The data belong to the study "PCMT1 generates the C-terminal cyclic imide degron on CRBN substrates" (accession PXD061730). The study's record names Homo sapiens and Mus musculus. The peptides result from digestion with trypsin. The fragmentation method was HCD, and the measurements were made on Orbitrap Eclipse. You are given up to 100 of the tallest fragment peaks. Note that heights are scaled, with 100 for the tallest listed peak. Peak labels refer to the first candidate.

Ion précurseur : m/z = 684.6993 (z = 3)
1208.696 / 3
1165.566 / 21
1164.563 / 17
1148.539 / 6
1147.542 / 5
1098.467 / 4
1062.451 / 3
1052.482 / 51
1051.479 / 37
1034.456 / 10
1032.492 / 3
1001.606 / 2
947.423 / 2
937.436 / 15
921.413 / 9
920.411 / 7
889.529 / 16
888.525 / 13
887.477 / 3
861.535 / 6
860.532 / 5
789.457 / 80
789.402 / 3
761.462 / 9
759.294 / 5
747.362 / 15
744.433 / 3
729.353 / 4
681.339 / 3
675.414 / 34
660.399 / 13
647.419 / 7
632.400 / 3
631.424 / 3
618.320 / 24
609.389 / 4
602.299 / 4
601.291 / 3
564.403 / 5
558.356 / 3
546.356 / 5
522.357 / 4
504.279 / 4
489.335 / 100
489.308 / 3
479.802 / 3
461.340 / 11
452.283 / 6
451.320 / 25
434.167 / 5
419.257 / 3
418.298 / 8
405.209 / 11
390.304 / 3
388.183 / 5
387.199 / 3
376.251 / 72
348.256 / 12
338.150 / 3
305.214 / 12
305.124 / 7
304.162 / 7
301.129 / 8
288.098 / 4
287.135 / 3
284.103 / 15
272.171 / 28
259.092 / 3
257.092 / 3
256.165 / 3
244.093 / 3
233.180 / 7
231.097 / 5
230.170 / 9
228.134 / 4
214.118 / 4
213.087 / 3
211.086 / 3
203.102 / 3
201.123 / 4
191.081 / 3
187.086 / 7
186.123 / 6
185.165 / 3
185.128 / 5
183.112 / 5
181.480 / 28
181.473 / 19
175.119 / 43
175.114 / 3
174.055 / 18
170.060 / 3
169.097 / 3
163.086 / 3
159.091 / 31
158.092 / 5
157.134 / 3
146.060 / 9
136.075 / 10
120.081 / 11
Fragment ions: 175.12 [y1 +R]; 304.16 [y2 +E]; 405.21 [y3 +T]; 504.28 [y4 +V]; 618.32 [y5 +N]; 747.36 [y6 +E]; 937.44 [y7 +W[Trp->Kynurenin]]; 1051.48 [y8 +N]; 1164.56 [y9 +I]; 376.25 [b1 +[TMTpro]-A]; 489.34 [b2 +I]; 675.41 [b3 +W]; 789.46 [b4 +N]; 888.53 [b5 +V]; 1001.61 [b6 +I]; 158.09 [y1-NH3]; 287.14 [y2-NH3]; 387.20 [y3-H2O]; 388.18 [y3-NH3]; 601.29 [y5-NH3]; 729.35 [y6-H2O]; 920.41 [y7-NH3]; 1034.46 [y8-NH3]; 1147.54 [y9-NH3]; 348.26 [a1]; 461.34 [a2]; 647.42 [a3]; 761.46 [a4]; 860.53 [a5]; 183.11 [internal-VT-H2O]; 186.12 [internal-NV-CO]; 201.12 [internal-VT]; 203.10 [internal-TE-CO]; 213.09 [internal-TE-H2O]; 214.12 [internal-NV]; 228.13 [internal-IN]; 231.10 [internal-TE]; 244.09 [internal-EN]; 301.13 [internal-WN]; 305.12 [internal-NW[Trp->Kynurenin]]; 434.17 [internal-NW[Trp->Kynurenin]E]; 159.09 [immonium W]; 305.21 [cleaved tag]; 1148.54 [y9-NH3 isotope]; 1165.57 [y9 isotope]
What it could be: {"[TMTpro]-AIWNVINW[Trp->Kynurenin]ENVTER": "strong, 90%"}
Mods: a TMTpro tag on the N-terminus and oxidation to kynurenine on W8
Elemental formula: C86[13C]7H143N23[15N]2O27
Calculated monoisotopic mass: 2051.0761 Da
Share of listed intensity explained: 63%
Measured neutral mass: 2051.076 Da